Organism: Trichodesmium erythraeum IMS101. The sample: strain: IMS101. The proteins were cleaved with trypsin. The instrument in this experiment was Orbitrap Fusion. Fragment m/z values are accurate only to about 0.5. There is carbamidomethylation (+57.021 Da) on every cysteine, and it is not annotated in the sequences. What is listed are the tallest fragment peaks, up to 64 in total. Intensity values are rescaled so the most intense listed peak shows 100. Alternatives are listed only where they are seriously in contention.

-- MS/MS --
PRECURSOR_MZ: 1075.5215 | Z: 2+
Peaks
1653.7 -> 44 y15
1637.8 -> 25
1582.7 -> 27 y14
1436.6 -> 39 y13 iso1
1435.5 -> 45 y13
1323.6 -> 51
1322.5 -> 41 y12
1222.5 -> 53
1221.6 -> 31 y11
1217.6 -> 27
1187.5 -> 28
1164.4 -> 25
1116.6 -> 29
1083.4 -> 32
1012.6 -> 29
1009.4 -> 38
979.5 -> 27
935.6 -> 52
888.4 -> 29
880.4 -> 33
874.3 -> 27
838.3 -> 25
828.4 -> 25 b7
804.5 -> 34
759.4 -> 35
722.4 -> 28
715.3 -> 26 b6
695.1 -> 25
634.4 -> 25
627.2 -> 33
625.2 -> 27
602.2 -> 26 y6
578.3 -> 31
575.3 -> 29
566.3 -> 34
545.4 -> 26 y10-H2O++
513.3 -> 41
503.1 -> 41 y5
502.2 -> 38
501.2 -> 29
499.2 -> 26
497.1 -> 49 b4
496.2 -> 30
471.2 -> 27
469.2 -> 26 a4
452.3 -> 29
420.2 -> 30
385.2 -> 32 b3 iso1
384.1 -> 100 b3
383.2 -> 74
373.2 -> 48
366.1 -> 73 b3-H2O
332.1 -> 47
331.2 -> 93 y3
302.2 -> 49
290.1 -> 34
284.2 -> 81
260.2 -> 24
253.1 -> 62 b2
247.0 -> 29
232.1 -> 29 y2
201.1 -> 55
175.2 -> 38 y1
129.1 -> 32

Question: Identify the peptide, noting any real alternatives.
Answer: HDMIAFLTNVNEYVGDVGR
Conf.: confident

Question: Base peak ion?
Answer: The peak at m/z 384.1 belongs to b3, i.e. the first 3 residues (HDM), charge 1+.

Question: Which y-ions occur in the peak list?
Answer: y1, y2, y3, y5, y6, y11, y12, y13, y14 and y15.

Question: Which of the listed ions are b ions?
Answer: b2, b3, b4, b6 and b7.

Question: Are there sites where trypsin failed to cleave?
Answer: Count: 0.